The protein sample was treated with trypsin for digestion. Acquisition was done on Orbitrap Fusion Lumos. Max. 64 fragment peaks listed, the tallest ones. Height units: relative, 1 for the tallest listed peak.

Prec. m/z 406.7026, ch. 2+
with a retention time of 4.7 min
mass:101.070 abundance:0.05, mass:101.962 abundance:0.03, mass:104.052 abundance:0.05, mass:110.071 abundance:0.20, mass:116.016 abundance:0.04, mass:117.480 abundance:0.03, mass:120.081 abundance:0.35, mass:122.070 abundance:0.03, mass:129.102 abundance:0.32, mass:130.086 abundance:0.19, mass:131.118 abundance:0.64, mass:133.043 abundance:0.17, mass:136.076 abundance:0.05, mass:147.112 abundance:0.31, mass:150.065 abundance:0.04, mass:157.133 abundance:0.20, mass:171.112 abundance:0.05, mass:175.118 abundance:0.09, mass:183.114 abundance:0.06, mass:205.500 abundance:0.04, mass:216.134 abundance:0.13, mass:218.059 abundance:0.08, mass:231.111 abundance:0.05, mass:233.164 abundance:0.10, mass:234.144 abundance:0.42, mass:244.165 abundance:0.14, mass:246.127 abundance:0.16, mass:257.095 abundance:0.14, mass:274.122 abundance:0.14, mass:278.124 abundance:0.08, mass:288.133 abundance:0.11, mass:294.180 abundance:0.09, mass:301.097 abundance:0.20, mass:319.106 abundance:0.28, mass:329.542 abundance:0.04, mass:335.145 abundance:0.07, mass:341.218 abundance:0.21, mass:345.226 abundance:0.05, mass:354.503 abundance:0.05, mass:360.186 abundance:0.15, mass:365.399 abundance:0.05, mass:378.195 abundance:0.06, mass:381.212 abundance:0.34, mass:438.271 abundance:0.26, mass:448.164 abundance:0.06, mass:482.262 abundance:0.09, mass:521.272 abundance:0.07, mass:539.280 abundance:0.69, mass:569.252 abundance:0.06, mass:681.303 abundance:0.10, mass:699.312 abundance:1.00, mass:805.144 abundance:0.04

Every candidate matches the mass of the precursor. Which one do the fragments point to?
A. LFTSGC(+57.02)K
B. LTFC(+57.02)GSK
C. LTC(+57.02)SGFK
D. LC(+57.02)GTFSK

D, which is LC(+57.02)GTFSK.

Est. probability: 99%
Peaks accounted for: imm(F) 120.081 | y1-18 129.102 | y1-17 130.086 | imm(C(cam)) 133.043 | y1 147.112 | y2-18 216.134 | internal-C(+57.02)G 218.059 | y2 234.144 | a2 246.127 | b2 274.122 | internal-C(+57.02)GT-18 301.097 | internal-C(+57.02)GT 319.106 | y3 381.212 | y4 482.262 | y5-18 521.272 | y5 539.280 | y6-18 681.303 | y6 699.312